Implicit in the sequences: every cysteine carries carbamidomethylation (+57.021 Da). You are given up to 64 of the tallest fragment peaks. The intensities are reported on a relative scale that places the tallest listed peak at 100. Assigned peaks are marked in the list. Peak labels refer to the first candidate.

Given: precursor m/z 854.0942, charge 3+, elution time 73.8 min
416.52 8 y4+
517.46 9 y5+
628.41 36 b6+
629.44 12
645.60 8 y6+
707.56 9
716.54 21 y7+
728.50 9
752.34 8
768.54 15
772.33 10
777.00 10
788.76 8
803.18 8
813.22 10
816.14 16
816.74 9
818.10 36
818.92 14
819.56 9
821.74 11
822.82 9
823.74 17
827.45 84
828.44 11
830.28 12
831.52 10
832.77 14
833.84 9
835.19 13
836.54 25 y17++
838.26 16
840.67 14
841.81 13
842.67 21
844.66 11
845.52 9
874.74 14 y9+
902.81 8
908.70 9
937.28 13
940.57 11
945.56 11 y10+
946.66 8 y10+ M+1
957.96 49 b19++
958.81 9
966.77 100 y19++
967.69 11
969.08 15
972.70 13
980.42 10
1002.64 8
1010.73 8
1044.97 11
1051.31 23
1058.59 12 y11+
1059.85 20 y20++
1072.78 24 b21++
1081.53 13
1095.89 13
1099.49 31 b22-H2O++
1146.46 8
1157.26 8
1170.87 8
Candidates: {"AAEVAWPYTESPQALASAAQTAGLR at M+1": "likely", "AAEVAWPYTESPQ(deam)ALASAAQTAGLR": "long shot"}
A deamidated peptide is hard to tell from a heavier isotope of the unmodified one.
Observed mass: 2559.261 Da (M+1 peak)

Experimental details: Sampled organism(s): Mus musculus. Experimental condition: run type: fraction series; material: brain; extract: whole proteome, in-gel tryptic digest; fraction: 10. Proteins were proteolysed with trypsin. Instrument used: LTQ Orbitrap. Fragmentation used: CID. MS2 resolution: low (0.5 m/z tolerance).